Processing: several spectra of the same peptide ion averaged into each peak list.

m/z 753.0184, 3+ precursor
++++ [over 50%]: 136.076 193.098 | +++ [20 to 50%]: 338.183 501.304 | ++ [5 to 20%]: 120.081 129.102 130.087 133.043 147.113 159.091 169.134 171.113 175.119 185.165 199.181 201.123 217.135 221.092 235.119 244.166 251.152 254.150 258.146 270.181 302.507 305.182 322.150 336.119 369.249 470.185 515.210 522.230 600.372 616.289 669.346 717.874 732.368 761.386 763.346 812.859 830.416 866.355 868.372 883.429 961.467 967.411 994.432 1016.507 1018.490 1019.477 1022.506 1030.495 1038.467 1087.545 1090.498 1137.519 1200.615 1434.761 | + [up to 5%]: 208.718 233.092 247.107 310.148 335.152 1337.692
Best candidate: GYDGDN[Deamidated]ISPHLAWDDVPVGTK
Probability correct: 99%
Elemental formula: C100H145N25O35
Ion assignments: 129.102 [y1-18]; 130.087 [y1-17]; 136.076 [Imm-Y]; 147.113 [y1]; 159.091 [Imm-W]; 193.098 [a2]; 201.123 [IS internal]; 221.092 [b2]; 235.119 [PH internal]; 251.152 [y5(2+)]; 254.150 [PVG internal]; 258.146 [VGT internal]; 305.182 [y3]; 322.150 [SPH internal]; 336.119 [b3]; 501.304 [y5]; 600.372 [y6]; 669.346 [y12(2+)]; 717.874 [y13(2+)]; 761.386 [y14(2+)]; 830.416 [y8]; 961.467 [y18(2+)]; 1016.507 [y9]; 1087.545 [y10]; 1200.615 [y11]; 1337.692 [y12]

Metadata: Sample from Escherichia coli. Acquired with HCD fragmentation.